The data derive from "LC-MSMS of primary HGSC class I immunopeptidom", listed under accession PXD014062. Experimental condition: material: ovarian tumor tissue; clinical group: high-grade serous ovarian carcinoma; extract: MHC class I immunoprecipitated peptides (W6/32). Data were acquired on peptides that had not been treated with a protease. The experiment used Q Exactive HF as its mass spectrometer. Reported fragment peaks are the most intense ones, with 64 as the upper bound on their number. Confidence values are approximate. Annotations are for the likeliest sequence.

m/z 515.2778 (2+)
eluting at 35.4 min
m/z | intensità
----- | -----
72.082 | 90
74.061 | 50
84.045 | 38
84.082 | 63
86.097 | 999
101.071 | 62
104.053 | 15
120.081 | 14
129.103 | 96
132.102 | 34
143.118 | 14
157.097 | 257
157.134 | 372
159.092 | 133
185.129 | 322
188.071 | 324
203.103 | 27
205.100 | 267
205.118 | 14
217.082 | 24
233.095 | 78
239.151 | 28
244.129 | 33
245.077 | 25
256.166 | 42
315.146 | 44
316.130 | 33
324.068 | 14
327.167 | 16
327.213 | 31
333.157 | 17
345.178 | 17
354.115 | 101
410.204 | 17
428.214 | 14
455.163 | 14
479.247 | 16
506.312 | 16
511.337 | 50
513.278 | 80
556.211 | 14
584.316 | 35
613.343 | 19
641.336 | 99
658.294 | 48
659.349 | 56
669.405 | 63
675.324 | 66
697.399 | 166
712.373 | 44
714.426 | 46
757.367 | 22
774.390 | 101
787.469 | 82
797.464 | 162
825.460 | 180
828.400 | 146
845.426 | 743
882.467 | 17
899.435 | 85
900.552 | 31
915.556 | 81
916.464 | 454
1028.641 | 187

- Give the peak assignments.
  - y1 +W, 205.100
- y2 +Q, 333.157
- y5 +RGE, 675.324
- y6 +V, 774.390
- y7 +A, 845.426
- y8 +A, 916.464
- b2 +LA, 185.129
- b3 +A, 256.166
- b5 +VR, 511.337
- b7 +GE, 697.399
- b8 +Q, 825.460
- y2-H2O, 315.146
- y2-NH3, 316.130
- y5-NH3, 658.294
- y6-NH3, 757.367
- y7-NH3, 828.400
- y8-NH3, 899.435
- a2, 157.134
- a7, 669.405
- a8, 797.464
- AVR internal, 327.213
- Imm-V, 72.082
- Imm-E-H2O, 84.045
- Imm-L/I, 86.097
- Imm-Q, 101.071
- Imm-W, 159.092

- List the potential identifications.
  LAAVRGEQW
Certainty: 99%